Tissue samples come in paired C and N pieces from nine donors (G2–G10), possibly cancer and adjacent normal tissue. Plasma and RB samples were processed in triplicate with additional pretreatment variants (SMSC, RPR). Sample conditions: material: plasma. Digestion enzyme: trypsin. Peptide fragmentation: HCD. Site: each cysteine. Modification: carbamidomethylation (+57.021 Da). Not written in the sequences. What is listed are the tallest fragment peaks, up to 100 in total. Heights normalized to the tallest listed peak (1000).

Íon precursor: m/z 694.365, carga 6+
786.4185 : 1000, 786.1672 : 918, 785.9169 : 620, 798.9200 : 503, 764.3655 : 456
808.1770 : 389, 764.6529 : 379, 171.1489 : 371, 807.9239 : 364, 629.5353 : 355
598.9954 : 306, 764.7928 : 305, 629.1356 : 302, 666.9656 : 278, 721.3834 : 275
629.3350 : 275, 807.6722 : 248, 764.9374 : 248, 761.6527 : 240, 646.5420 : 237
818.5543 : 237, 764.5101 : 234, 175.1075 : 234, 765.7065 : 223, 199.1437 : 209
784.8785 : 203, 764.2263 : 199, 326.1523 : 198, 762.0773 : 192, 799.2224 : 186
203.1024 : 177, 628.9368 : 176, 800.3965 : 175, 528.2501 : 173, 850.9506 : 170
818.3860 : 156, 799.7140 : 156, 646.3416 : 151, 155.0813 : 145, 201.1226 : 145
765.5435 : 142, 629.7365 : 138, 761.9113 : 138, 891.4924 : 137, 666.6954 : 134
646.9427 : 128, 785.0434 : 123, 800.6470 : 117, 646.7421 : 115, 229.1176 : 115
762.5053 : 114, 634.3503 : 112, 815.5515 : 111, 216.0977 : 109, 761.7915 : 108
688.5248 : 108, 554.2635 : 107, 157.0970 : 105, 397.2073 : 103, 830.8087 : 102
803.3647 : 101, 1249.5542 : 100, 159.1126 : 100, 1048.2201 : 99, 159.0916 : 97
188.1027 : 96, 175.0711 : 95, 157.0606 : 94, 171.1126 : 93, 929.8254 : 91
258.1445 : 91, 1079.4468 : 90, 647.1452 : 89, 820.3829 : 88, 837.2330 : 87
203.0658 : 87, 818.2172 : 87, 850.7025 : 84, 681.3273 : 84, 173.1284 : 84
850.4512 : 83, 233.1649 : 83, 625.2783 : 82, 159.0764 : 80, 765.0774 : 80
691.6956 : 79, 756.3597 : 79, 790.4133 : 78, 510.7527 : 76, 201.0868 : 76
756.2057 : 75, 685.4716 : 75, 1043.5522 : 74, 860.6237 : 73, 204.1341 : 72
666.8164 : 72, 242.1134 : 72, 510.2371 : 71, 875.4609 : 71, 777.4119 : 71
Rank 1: unassigned
Precursor neutral mass: 4160.146 Da